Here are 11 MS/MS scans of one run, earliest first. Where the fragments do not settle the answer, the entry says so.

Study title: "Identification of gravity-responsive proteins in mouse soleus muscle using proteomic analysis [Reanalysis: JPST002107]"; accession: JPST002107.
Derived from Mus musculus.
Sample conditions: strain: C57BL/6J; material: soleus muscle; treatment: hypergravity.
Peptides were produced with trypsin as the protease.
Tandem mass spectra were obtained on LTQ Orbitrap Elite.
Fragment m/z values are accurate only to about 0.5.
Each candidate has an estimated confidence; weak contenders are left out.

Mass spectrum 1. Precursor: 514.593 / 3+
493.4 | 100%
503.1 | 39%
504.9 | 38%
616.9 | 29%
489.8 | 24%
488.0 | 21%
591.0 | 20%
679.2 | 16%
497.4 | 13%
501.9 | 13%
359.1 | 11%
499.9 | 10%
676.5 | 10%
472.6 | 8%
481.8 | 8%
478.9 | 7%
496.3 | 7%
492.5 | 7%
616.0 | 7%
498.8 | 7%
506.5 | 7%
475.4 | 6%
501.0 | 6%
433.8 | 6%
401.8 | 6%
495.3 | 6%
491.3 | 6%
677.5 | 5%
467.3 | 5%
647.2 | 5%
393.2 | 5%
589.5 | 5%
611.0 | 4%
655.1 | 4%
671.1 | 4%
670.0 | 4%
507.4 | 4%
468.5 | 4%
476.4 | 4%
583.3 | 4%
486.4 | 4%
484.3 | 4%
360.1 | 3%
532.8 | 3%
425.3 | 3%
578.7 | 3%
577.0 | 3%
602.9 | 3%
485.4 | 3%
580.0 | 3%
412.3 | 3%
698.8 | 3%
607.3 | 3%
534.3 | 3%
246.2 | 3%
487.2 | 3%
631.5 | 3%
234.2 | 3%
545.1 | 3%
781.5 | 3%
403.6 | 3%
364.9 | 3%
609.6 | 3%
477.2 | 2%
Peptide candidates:
#1 K[Carbamidomethyl]KEFEM[Oxidation]SNLQSK (confidence 0.30)
#2 [Carbamidomethyl]-KKEFEM[Oxidation]SNLQSK (confidence 0.20)
#3 KK[Carbamidomethyl]EFEM[Oxidation]SNLQSK (confidence 0.10)
#4 KKEFE[Carbamidomethyl]M[Oxidation]SNLQSK (confidence 0.05)
The fragments leave the site open.
Marked peaks (best match):
234.2,y(2)
475.4,y(4)
589.5,y(5)
676.5,y(6)
679.2,y(11)++
591.0,b(9)++
677.5,y(6) M+1

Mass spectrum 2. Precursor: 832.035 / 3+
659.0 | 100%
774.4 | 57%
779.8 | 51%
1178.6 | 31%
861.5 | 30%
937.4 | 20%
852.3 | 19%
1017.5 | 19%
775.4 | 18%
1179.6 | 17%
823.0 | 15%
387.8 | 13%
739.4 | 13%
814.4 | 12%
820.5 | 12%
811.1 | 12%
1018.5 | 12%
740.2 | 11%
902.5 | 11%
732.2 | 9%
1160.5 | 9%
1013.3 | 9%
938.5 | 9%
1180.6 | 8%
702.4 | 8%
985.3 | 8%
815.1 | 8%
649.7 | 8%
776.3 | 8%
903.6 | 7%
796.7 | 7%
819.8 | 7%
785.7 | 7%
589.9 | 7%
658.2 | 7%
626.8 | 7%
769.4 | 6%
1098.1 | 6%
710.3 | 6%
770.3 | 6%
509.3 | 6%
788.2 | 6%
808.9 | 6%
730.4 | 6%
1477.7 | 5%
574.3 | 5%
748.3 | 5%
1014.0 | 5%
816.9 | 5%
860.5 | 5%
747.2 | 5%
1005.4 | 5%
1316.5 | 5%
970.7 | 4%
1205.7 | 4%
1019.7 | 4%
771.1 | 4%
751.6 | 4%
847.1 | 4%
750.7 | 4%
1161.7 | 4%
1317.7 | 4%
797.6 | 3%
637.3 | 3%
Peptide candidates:
#1 ATLESPGMDDQAGDTETEALQ[Deamidated]SAR (confidence 0.30)
Marked peaks:
1005.4,y(9)
1477.7,y(14)
739.4,y(14)++
902.5,b(9)
1017.5,b(10)
637.3,b(13)++
860.5,b(17)++
1160.5,b(23)++
769.4,b(8)-H2O
903.6,b(9) M+1
1018.5,b(10) M+1

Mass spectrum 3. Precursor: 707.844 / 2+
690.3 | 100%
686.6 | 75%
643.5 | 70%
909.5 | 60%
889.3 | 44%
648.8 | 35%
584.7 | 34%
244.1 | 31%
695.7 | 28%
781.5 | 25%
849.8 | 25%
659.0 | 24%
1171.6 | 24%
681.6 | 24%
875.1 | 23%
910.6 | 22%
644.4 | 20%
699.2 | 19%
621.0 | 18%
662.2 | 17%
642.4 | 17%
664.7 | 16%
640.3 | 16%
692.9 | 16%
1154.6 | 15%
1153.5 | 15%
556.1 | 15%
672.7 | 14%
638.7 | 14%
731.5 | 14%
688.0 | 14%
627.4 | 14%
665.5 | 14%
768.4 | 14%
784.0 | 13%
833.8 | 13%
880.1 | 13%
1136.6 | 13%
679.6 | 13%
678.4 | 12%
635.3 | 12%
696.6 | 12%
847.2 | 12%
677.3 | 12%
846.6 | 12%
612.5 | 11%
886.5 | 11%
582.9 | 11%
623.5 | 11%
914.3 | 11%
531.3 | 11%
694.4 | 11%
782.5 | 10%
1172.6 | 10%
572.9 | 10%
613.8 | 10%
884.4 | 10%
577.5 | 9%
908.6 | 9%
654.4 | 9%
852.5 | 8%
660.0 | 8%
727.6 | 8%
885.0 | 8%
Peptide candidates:
#1 SSSSR[Deamidated]GASYSSIPK (confidence 0.80)
Marked peaks:
531.3,y(5)
694.4,y(6)
781.5,y(7)
852.5,y(8)
909.5,y(9)
621.0,y(12)++
664.7,y(13)++
884.4,b(9)
1171.6,b(12)
1136.6,y(11)-NH3
1154.6,b(12)-NH3
244.1,y(2) or b(3)-H2O
577.5,y(11)++ or b(12)-H2O++
1153.5,y(11) or b(12)-H2O
699.2,prec-H2O++
782.5,y(7) M+1
910.6,y(9) M+1
1172.6,b(12) M+1

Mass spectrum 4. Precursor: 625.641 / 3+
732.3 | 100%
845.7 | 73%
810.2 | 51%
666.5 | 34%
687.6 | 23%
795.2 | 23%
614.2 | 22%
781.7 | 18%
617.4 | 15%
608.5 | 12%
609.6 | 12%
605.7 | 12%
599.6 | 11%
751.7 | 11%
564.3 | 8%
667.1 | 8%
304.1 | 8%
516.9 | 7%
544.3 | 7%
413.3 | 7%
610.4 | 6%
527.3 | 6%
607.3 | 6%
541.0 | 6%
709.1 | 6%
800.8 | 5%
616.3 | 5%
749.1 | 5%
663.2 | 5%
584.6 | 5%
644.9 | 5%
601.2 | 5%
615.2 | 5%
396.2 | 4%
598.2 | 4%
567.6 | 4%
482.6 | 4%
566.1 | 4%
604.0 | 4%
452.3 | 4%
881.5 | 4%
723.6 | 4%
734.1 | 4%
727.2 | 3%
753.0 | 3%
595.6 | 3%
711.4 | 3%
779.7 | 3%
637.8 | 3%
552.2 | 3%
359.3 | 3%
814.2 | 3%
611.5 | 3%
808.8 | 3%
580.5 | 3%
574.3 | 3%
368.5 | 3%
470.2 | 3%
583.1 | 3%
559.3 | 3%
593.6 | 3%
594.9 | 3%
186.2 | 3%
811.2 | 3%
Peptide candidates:
#1 GQAGVMGFP[Oxidation]GPKGTAGEP[Oxidation]GK (confidence 0.70)
Marked peaks:
574.3,y(6)
732.3,y(8)
666.5,y(14)++
781.7,y(16)++
810.2,y(17)++
845.7,y(18)++
413.3,b(5)
544.3,b(6)
564.3,y(12)++ or y(18)+++

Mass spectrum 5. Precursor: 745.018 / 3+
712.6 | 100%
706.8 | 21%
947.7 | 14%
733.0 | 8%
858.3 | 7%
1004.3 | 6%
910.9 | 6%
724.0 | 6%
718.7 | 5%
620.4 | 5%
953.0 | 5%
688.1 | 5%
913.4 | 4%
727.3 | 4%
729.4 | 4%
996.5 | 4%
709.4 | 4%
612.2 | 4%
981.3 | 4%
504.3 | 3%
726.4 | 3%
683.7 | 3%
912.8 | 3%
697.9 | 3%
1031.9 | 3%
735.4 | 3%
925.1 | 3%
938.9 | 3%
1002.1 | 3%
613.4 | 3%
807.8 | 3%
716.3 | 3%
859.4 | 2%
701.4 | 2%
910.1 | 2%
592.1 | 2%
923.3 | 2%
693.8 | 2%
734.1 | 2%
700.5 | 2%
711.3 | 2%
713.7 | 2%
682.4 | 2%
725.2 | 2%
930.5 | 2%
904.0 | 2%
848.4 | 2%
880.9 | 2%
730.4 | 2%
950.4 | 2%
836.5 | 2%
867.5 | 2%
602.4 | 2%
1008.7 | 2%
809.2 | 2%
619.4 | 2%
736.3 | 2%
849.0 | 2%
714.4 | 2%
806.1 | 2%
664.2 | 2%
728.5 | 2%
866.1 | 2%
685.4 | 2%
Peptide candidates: not identified

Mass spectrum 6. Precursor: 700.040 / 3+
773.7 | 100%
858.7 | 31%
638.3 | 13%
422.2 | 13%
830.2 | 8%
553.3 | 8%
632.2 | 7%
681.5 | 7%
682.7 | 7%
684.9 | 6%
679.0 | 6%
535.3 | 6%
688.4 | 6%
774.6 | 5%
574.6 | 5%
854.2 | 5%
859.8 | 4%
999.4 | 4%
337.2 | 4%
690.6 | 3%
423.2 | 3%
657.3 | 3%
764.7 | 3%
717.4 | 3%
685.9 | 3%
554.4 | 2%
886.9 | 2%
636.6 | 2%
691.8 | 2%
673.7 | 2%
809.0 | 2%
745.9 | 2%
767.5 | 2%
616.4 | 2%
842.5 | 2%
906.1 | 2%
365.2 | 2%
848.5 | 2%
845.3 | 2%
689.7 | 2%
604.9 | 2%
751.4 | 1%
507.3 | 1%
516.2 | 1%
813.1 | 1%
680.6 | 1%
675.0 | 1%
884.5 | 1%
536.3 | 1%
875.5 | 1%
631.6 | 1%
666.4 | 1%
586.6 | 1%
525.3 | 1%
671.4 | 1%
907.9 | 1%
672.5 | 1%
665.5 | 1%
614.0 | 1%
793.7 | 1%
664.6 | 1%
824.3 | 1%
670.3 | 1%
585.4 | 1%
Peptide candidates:
#1 EGPVGLP[Oxidation]GIDGRP[Oxidation]GPIGPAGPR (confidence 0.70)
Marked peaks:
688.4,y(14)++
773.7,y(16)++
830.2,y(17)++
858.7,y(18)++
553.3,b(6)
422.2,b(5)-H2O
535.3,b(6)-H2O
638.3,y(20)+++ or a(7)
423.2,b(5)-H2O M+1
536.3,b(6)-H2O M+1

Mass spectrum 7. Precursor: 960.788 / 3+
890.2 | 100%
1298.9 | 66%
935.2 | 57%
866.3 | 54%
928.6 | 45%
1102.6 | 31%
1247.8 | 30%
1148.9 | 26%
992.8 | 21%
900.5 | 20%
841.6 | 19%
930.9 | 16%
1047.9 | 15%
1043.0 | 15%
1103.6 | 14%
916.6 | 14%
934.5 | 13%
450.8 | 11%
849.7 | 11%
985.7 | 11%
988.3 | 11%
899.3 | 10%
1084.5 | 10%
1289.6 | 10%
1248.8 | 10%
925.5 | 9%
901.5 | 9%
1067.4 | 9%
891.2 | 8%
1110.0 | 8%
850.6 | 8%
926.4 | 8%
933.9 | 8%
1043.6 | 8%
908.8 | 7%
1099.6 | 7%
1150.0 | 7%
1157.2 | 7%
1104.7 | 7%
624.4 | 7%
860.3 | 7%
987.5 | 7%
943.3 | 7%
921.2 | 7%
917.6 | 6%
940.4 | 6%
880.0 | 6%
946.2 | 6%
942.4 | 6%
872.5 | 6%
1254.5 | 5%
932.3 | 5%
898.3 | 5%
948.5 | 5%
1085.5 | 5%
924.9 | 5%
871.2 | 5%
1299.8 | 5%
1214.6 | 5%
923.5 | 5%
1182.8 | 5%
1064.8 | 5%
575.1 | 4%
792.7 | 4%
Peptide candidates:
#1 SVTSPISDFPAPPPYSAVS[Phospho]PPPEAFSR (confidence 0.65)
#2 SVTSPISDFPAPPPYS[Phospho]AVSPPPEAFSR (confidence 0.15)
#3 SVTSPISDFPAPPPY[Phospho]SAVSPPPEAFSR (confidence 0.05)
The fragments leave the site open.
Marked peaks (best match):
900.5,y(8)
450.8,y(8)++
1067.4,y(9)
841.6,y(15)++
890.2,y(16)++
925.5,y(17)++
1047.9,y(19)++
1148.9,y(21)++
934.5,b(9)
1102.6,b(11)
1099.6,y(21)-H3PO4++
1298.9,y(25)-H3PO4++
1084.5,b(11)-H2O
916.6,b(9)-H2O or y(17)-H2O++
928.6,prec-H3PO4+++
901.5,y(8) M+1
1085.5,b(11)-H2O M+1
1103.6,b(11) M+1

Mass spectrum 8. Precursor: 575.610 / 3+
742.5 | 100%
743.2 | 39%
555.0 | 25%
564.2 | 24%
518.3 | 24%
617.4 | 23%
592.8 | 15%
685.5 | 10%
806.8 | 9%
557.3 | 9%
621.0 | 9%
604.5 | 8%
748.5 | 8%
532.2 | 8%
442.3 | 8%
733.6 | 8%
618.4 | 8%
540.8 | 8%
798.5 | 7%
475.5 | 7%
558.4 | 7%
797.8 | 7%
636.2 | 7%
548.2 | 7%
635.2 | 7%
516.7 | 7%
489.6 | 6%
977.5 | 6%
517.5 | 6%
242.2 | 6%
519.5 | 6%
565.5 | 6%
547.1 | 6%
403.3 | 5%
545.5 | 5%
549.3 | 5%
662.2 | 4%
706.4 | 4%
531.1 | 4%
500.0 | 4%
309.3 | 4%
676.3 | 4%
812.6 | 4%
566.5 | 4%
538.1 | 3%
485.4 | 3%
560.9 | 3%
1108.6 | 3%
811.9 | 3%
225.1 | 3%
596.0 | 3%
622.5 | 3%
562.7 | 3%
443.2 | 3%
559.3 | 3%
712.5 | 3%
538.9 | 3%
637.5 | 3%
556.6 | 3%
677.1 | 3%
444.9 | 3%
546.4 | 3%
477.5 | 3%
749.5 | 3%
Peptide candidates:
#1 LQNEIEDLMVDVER + a sodium ion in place of a proton (+21.982 Da) (site open) (confidence 0.90)
Marked peaks:
403.3,y(3)
518.3,y(4)
617.4,y(5)
748.5,y(6)
500.0,y(8)++
564.2,y(9)++
621.0,y(10)++
685.5,y(11)++
742.5,y(12)++
806.8,y(13)++
242.2,b(2)
485.4,b(4)
977.5,b(8)
1108.6,b(9)
555.0,b(9)++
604.5,b(10)++
733.6,y(12)-H2O++
519.5,y(4) M+1
618.4,y(5) M+1
749.5,y(6) M+1

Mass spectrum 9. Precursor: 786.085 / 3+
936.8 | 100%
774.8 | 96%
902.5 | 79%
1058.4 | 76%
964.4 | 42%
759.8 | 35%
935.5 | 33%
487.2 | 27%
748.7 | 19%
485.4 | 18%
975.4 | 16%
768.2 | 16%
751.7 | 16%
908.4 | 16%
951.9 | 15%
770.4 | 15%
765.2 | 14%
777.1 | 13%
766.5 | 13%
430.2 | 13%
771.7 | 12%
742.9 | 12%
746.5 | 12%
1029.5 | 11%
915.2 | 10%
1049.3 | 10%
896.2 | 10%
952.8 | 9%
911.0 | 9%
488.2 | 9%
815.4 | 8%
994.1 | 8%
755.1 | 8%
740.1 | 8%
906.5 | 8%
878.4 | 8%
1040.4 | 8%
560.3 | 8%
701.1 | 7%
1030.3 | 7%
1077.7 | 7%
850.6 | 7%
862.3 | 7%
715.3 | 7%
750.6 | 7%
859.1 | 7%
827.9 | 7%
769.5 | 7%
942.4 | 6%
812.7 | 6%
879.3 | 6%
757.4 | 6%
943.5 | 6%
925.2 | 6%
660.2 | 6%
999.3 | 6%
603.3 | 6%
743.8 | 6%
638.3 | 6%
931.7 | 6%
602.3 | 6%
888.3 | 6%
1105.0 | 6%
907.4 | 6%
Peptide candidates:
#1 LKGADPEDVITGAFKVLDPE[Carbamidomethyl]GK (confidence 0.35)
#2 LKGADPEDVITGAFKVLD[Carbamidomethyl]PEGK (confidence 0.25)
#3 LKGADPEDVITGAFK[Carbamidomethyl]VLDPEGK (confidence 0.05)
#4 LKGADPEDVITGAFKVLDPEGK[Carbamidomethyl] (confidence 0.05)
The fragments leave the site open.
Marked peaks (best match):
487.2,y(4)
602.3,y(5)
715.3,y(6)
942.4,y(8)
888.3,y(16)++
936.8,y(17)++
994.1,y(18)++
1029.5,y(19)++
1058.4,y(20)++
748.7,y(21)+++
485.4,b(5)
935.5,b(18)++
908.4,b(9)-NH3
488.2,y(4) M+1

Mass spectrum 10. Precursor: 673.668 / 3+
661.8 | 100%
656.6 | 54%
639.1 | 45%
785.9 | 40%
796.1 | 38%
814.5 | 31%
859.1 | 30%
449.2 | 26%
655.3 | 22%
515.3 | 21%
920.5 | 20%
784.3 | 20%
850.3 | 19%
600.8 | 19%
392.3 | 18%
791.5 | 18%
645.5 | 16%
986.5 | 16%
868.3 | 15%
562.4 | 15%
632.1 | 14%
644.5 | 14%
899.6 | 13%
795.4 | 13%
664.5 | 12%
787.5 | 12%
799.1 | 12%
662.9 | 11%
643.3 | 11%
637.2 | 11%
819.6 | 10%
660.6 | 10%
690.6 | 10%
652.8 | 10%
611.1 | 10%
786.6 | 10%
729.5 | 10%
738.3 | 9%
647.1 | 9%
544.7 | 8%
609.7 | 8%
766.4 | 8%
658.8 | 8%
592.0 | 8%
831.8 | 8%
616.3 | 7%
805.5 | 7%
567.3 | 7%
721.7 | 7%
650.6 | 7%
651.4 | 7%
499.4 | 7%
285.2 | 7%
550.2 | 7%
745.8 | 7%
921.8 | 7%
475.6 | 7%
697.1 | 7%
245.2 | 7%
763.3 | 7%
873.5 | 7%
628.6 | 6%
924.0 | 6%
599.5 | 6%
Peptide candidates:
#1 [Carbamidomethyl]-NLQEEISDLTEQLGSTGK (confidence 0.65)
#2 NLQEE[Carbamidomethyl]ISDLTEQLGSTGK (confidence 0.05)
#3 NLQE[Carbamidomethyl]EISDLTEQLGSTGK (confidence 0.05)
The fragments leave the site open.
Marked peaks (best match):
392.3,y(4)
449.2,y(5)
562.4,y(6)
690.6,y(7)
819.6,y(8)
920.5,y(9)
285.2,b(2)
784.3,b(6)
986.5,b(8)
550.2,b(9)++
600.8,b(10)++
729.5,b(12)++
785.9,b(13)++
814.5,b(14)++
859.1,y(16)-H2O++
766.4,b(6)-H2O
656.6,b(11)-H2O++
805.5,b(14)-H2O++
899.6,b(16)-H2O++
643.3,a(5)

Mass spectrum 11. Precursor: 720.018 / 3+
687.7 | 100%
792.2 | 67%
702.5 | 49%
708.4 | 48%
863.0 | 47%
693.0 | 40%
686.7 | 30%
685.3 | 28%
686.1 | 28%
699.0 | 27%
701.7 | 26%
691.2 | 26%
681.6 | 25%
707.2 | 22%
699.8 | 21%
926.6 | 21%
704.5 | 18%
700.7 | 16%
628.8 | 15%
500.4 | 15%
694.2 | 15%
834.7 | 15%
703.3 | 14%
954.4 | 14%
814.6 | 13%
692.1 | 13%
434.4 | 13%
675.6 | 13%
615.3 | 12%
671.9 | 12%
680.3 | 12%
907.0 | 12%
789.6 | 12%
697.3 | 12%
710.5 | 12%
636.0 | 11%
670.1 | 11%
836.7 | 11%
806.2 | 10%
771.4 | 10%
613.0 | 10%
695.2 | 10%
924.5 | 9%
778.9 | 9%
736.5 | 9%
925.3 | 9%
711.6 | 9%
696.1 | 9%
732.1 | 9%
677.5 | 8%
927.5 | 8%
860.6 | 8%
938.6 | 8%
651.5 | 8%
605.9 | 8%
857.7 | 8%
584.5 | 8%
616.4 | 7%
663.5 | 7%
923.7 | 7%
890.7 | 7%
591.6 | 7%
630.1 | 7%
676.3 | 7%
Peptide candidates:
#1 TFGGAPGFS[Phospho]LGSPLSSPVFPR (confidence 0.70)
#2 TFGGAPGFSLGS[Phospho]PLSSPVFPR (confidence 0.20)
The fragments leave the site open.
Marked peaks (best match):
615.3,y(5)
702.5,y(6)
789.6,y(7)
814.6,y(15)++
863.0,y(16)++
663.5,y(13)-H3PO4++
676.3,b(14)-H2O++
628.8,b(13)++ or y(12)++
687.7,prec-H3PO4+++
703.3,y(6) M+1